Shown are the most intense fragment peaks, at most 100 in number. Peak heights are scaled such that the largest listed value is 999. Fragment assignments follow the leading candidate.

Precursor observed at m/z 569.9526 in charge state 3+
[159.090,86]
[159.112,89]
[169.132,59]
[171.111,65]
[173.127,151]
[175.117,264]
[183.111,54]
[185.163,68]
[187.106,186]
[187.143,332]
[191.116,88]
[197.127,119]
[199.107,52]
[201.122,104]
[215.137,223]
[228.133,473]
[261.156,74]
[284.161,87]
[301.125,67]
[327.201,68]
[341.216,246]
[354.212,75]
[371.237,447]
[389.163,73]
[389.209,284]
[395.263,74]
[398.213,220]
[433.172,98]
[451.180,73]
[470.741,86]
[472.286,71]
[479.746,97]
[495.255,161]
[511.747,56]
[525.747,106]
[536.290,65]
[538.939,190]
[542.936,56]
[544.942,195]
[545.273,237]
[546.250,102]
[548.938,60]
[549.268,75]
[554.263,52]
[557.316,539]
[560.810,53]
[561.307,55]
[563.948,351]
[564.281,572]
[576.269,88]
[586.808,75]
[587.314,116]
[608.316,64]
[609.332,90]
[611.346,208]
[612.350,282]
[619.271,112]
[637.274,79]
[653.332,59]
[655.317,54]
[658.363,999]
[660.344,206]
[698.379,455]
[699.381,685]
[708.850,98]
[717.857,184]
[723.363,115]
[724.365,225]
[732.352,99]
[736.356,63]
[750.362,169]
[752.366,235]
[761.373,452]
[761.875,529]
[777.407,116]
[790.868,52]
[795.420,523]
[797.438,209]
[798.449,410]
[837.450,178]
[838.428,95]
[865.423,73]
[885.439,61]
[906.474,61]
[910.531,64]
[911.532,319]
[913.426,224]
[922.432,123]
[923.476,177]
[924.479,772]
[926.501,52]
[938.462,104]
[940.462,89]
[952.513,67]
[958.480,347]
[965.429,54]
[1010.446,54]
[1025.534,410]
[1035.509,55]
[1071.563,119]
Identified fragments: 175.117 y1, 371.237 y3, 557.316 y4, 658.363 y5, 795.420 y6, 398.213 y6 2+, 958.480 y7, 479.746 y7 2+, 1071.563 y8, 536.290 y8 2+, 586.808 y9 2+, 660.344 y10 2+, 717.857 y11 2+, 761.373 y12 2+, 389.163 b3, 637.274 b5, 750.362 b6, 913.426 b7, 525.747 b8 2+, 576.269 b9 2+, 354.212 y3-NH3, 777.407 y6-H2O, 389.209 y6-H2O 2+, 940.462 y7-H2O, 470.741 y7-H2O 2+, 708.850 y11-H2O 2+, 752.366 y12-H2O 2+, 619.271 b5-H2O, 732.352 b6-H2O, 159.112 a1, 563.948 precursor-H2O 3+, 564.281 precursor-NH3 3+, 169.132 internal PV-CO, 187.143 internal TL-CO, 197.127 internal PV, 215.137 internal TL, 301.125 internal YH, 451.180 internal SDFT, 159.090 W immonium, 761.875 y12 2+ 13C
Candidate: K(+58.01)SDFTLYHTWPVR (0.75)

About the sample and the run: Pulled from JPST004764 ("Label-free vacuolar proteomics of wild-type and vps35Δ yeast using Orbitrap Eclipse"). Species of origin: Saccharomyces cerevisiae. Experimental condition: strain: BY4741; material: isolated vacuoles; genotype: vps35 deletion; time: stationary phase. The protease used was trypsin. The spectra come from Orbitrap Eclipse, and fragmentation was by HCD.